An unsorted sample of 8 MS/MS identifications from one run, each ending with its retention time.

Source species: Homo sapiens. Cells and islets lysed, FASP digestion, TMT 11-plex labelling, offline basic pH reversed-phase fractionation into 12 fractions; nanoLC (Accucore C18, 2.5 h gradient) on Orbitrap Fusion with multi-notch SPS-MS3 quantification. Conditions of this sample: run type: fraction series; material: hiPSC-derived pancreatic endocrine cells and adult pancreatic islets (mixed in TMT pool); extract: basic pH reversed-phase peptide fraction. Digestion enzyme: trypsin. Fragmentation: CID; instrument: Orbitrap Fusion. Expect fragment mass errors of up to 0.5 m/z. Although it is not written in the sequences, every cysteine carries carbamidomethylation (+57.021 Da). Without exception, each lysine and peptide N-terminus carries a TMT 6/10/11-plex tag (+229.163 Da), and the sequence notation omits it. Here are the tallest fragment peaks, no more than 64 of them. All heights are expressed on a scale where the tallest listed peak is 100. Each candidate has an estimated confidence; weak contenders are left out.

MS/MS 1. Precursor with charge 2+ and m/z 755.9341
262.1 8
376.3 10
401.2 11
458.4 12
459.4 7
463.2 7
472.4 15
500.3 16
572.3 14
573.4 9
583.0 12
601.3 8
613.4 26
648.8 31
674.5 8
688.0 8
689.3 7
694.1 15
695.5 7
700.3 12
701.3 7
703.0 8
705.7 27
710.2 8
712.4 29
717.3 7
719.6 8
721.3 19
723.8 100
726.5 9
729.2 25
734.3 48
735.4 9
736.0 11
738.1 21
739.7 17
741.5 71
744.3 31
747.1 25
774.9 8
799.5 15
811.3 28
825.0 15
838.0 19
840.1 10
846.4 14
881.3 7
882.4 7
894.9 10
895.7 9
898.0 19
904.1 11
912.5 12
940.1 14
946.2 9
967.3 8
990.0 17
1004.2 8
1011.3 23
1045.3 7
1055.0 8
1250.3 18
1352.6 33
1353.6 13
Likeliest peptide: GNVIVVTFNYR [confident]
Fragment ions: 401.2 [b_2], 472.4 [a_3], 500.3 [b_3], 613.4 [b_4], 695.5 [b_5-17], 700.3 [y_5], 701.3 [y_5 isotope], 712.4 [b_5], 747.1 [p-18(2+)], 799.5 [y_6], 811.3 [b_6], 881.3 [y_7-17], 912.5 [b_7], 1011.3 [y_8]
tR = 105.2 min

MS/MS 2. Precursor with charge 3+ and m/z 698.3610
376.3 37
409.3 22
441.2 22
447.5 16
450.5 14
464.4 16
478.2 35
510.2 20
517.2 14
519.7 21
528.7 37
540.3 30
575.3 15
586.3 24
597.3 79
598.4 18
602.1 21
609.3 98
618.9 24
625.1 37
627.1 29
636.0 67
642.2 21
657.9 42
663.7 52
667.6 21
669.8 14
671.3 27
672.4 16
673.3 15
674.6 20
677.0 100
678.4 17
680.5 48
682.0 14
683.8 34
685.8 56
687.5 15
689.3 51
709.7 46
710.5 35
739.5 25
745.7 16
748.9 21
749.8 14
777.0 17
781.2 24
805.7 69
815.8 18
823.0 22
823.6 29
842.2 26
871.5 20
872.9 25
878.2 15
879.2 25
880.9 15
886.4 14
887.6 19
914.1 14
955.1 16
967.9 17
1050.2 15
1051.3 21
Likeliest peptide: M(+15.99)SAYSGITDVIIGMPHR [confident]
Fragment ions: 409.3 [y_3], 528.7 [b_8(2+)], 540.3 [y_4], 586.3 [b_9(2+)], 597.3 [y_5], 598.4 [y_5 isotope], 636.0 [b_10(2+)], 710.5 [y_6], 748.9 [b_12(2+)], 815.8 [y_15(2+)], 823.6 [y_7]
tR = 122.1 min

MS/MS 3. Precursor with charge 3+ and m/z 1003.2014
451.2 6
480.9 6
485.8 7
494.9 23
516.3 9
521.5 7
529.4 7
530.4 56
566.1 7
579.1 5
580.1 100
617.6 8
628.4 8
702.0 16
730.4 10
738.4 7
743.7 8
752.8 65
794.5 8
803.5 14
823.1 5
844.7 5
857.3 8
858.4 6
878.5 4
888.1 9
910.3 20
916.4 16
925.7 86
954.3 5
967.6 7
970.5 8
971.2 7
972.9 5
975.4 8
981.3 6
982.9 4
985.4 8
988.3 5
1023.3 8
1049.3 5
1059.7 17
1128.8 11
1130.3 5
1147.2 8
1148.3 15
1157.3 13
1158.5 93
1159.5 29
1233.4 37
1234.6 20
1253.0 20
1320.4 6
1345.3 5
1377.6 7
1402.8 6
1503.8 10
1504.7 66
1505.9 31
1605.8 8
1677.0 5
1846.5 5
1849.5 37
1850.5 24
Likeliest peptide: KGVSASAVPFTPSSPLLSCSQEGSR [confident]
Fragment ions: 451.2 [b_5(2+)], 494.9 [b_6(2+)], 530.4 [b_7(2+)], 580.1 [b_8(2+)], 617.6 [y_11(2+)], 628.4 [b_9(2+)], 702.0 [b_10(2+)], 752.8 [y_14(2+)], 794.5 [y_15-18(2+)], 803.5 [y_15(2+)], 823.1 [y_7], 844.7 [b_13(2+)], 888.1 [b_14(2+)], 910.3 [y_8], 916.4 [y_17-18(2+)], 925.7 [y_17(2+)], 970.5 [b_6-18], 1023.3 [y_9], 1059.7 [b_7], 1158.5 [b_8], 1159.5 [b_8 isotope], 1233.4 [y_11], 1234.6 [y_11 isotope], 1320.4 [y_12], 1345.3 [b_22(2+)], 1402.8 [b_10], 1503.8 [b_11], 1504.7 [y_14], 1505.9 [y_14 isotope], 1605.8 [y_15]
tR = 116.1 min

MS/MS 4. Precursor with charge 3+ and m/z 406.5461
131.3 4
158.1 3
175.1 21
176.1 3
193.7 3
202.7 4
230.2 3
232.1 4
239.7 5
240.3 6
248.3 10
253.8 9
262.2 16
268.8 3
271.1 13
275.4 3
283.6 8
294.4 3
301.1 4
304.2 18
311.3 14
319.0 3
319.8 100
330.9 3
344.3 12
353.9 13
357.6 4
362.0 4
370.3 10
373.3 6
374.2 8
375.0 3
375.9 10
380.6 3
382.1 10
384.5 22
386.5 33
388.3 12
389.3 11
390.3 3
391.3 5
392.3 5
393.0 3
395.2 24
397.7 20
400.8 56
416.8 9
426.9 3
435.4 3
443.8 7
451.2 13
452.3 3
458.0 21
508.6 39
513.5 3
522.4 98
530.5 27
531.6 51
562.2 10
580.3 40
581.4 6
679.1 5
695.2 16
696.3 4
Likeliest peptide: RHDEFER [confident]
Fragment ions: 175.1 [y_1], 262.2 [b_2(2+)], 304.2 [y_2], 319.8 [b_3(2+)], 384.5 [b_4(2+)], 400.8 [p-18(3+)], 416.8 [y_6(2+)], 451.2 [y_3], 452.3 [y_3 isotope], 458.0 [b_5(2+)], 522.4 [b_6(2+)], 580.3 [y_4], 581.4 [y_4 isotope], 695.2 [y_5], 696.3 [y_5 isotope]
tR = 6.3 min

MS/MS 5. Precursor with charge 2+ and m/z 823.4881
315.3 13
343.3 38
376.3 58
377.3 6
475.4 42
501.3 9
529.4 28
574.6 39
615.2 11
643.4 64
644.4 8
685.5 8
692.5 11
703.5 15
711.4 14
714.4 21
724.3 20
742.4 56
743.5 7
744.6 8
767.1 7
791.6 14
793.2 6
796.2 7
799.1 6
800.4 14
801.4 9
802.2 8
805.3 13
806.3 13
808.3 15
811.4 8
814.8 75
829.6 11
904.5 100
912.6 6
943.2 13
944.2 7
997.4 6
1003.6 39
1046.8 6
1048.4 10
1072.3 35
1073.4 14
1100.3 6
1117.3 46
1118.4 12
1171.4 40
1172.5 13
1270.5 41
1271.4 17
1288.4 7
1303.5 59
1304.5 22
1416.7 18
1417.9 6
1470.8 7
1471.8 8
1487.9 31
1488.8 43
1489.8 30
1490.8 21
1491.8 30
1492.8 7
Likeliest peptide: LWNVSNEVVK [confident]
Fragment ions: 315.3 [a_1], 343.3 [b_1], 376.3 [y_1], 377.3 [y_1 isotope], 475.4 [y_2], 501.3 [a_2], 529.4 [b_2], 574.6 [y_3], 615.2 [a_3], 643.4 [b_3], 644.4 [b_3 isotope], 685.5 [y_4-18], 703.5 [y_4], 714.4 [a_4], 724.3 [b_4-18], 742.4 [b_4], 743.5 [b_4 isotope], 800.4 [y_5-17], 801.4 [y_5-17 isotope], 811.4 [b_5-18], 814.8 [p-18(2+)], 829.6 [b_5], 904.5 [y_6], 1003.6 [y_7], 1117.3 [y_8], 1118.4 [y_8 isotope], 1270.5 [b_9], 1271.4 [b_9 isotope], 1303.5 [y_9], 1304.5 [y_9 isotope]
tR = 111.0 min

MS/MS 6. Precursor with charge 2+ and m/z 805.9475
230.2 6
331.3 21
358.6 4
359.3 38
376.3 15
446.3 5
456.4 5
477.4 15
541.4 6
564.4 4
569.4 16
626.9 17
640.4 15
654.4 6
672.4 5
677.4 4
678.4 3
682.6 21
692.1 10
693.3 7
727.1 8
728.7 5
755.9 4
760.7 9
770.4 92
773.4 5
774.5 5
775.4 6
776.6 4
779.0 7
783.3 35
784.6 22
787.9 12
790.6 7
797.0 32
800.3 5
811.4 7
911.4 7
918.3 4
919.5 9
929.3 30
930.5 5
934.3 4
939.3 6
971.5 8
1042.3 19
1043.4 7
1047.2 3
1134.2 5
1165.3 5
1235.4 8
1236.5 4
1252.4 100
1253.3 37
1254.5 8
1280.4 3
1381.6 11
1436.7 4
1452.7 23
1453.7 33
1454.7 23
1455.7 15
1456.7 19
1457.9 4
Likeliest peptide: EPLLECYTK [confident]
Fragment ions: 331.3 [a_1], 359.3 [b_1], 376.3 [y_1], 456.4 [b_2], 477.4 [y_2], 541.4 [a_3], 569.4 [b_3], 626.9 [y_8(2+)], 640.4 [y_3], 654.4 [a_4], 682.6 [b_4], 797.0 [p-18(2+)], 800.3 [y_4], 811.4 [b_5], 911.4 [y_5-18], 929.3 [y_5], 971.5 [b_6], 1042.3 [y_6], 1043.4 [y_6 isotope], 1252.4 [y_8], 1253.3 [y_8 isotope]
tR = 79.2 min

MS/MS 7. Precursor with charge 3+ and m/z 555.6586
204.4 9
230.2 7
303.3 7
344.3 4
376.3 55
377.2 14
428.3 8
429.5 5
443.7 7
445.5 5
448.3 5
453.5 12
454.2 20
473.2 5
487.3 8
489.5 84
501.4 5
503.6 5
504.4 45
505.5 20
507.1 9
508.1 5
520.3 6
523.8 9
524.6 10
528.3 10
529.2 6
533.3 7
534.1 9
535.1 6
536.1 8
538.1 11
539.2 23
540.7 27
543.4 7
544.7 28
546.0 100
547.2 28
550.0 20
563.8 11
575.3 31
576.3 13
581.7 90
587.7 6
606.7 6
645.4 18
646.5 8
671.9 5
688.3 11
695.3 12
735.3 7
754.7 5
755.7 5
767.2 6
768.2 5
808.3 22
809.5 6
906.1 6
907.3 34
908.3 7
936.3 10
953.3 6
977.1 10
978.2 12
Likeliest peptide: YDAEVVAIAQK [confident]
Fragment ions: 376.3 [y_1], 377.2 [y_1 isotope], 454.2 [b_6(2+)], 487.3 [y_2-17], 489.5 [b_7(2+)], 504.4 [y_2], 505.5 [y_2 isotope], 546.0 [b_8(2+)], 550.0 [p-18(3+)], 575.3 [y_3], 576.3 [y_3 isotope], 581.7 [b_9(2+)], 645.4 [b_10(2+)], 688.3 [y_4]
tR = 92.5 min

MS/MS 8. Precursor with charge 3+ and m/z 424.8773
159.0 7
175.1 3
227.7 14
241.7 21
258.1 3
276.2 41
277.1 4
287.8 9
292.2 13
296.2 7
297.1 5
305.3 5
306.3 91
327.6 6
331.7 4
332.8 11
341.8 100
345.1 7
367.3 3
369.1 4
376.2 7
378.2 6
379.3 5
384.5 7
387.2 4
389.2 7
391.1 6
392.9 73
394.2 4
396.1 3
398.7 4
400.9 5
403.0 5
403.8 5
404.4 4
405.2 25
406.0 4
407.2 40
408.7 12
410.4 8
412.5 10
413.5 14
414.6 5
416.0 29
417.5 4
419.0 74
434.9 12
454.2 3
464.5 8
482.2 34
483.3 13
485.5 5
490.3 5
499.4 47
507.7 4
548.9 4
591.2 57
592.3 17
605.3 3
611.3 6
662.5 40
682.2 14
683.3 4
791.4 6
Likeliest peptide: DHEAWETR [confident]
Fragment ions: 159.0 [immonium W], 175.1 [y_1], 241.7 [b_2(2+)], 258.1 [y_2-18], 276.2 [y_2], 296.2 [y_4(2+)], 306.3 [b_3(2+)], 331.7 [y_5(2+)], 332.8 [b_4-18(2+)], 341.8 [b_4(2+)], 345.1 [b_1], 396.1 [y_6(2+)], 405.2 [y_3], 406.0 [y_3 isotope], 419.0 [p-18(3+)], 434.9 [b_5(2+)], 482.2 [b_2], 483.3 [b_2 isotope], 499.4 [b_6(2+)], 591.2 [y_4], 592.3 [y_4 isotope], 611.3 [b_3], 662.5 [y_5], 682.2 [b_4], 683.3 [b_4 isotope], 791.4 [y_6]
tR = 11.7 min